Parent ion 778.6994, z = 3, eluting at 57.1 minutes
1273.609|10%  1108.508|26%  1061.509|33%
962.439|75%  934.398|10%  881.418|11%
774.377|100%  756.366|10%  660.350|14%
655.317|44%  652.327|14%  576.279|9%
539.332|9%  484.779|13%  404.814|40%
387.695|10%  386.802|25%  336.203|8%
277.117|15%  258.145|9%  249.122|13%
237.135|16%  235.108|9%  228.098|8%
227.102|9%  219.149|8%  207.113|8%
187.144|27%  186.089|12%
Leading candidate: VHVGFDPETGSFVGMPTNWEK [0.90]
Modifications: none; Matched intensity: 63%; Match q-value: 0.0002; Source protein: Serine/threonine-protein kinase CLA4 (CLA4, P48562); Species: Saccharomyces cerevisiae; Observed mass: 2333.076 Da; Stretches of unproven order: V1-H2, G4-D6, P7-E8, T9-F12, G14-M15, P16-T17, N18-K21
What each peak is:
y6	774.377
y8	962.439
b6	655.317
y9	1061.509
b11-H2O	1108.508
b2	237.135
b8	881.418
y6-H2O	756.366
y6++	387.695
int. SF	235.108
y4	576.279
y2-H2O	258.145
int. PE	227.102
int. SF-CO	207.113
b3	336.203

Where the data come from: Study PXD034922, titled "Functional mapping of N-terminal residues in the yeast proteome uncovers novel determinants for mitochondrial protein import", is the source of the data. The sample is from Saccharomyces cerevisiae. The digestion used trypsin. Mass spectrometer: Q Exactive. Fragmentation method: HCD.